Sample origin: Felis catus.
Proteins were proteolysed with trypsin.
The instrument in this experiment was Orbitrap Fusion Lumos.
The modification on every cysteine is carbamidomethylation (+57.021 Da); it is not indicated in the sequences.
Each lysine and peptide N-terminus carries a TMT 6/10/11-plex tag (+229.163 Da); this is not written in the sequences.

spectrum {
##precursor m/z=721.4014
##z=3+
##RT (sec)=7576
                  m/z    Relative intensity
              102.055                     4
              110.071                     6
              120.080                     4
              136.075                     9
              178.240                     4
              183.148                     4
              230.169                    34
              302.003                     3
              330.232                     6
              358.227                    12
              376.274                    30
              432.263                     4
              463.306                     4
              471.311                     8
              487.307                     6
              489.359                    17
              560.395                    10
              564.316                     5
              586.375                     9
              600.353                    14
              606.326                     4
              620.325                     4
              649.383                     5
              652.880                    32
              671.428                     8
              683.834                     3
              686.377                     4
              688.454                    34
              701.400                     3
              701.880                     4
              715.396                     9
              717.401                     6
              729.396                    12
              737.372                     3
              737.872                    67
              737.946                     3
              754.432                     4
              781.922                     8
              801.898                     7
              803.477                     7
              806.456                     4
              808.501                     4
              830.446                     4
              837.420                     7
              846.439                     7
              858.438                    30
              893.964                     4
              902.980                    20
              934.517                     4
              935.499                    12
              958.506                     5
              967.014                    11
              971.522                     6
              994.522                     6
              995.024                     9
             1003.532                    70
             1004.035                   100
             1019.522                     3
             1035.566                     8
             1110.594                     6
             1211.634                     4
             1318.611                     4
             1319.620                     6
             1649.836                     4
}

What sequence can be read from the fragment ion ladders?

The precursor m/z of 721.4014 at charge 3+ translates to a neutral mass of 2161.182 Da.

The y series goes from the C-terminus, and its starting value is water plus a proton (19.018):
y1 376.274: +357.256 = K(+229.16)
y2 489.359: +113.085 = L/I
y3 560.395: +71.036 = A
y4 688.454: +128.059 = Q
y5 803.477: +115.023 = D
y6 934.517: +131.040 = M
y7 1035.566: +101.049 = T
MH+ - last y ion: 1126.62 = an open gap

b series, N-terminal end first, starting from the mass of a proton (1.007):
b1 358.227: +357.220 = Q with the terminal +229.16
b2 471.311: +113.084 = L/I
b3 600.353: +129.042 = E
b4 729.396: +129.043 = E
b5 858.438: +129.042 = E
b6 971.522: +113.084 = L/I

Given the precursor mass, the b ion at 971.522 and the y ion at 1035.566 break bonds that are 156.11 apart: R

Sequence matched: QLEEELRTMDQALK (theoretical mass 2161.182 Da). Caveat: nothing in these steps tells L from I.

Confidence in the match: 99%
Interpreted peaks:
102.055 → imm E
230.169 → tag ion
330.232 → a1
358.227 → b1
376.274 → y1
471.311 → b2
489.359 → y2
560.395 → y3
564.316 → b7^2+
600.353 → b3
606.326 → b8-NH3^2+
652.880 → y9^2+
671.428 → y4-NH3
688.454 → y4
701.400 → a4
715.396 → parent-H2O^3+
717.401 → y10^2+
729.396 → b4
737.872 → b10^2+
781.922 → y11^2+
801.898 → b11^2+
803.477 → y5
830.446 → a5
837.420 → b12^2+
846.439 → y12^2+
858.438 → b5
893.964 → b13^2+
902.980 → y13^2+
934.517 → y6
971.522 → b6
1035.566 → y7
1110.594 → b7-NH3
1211.634 → b8-NH3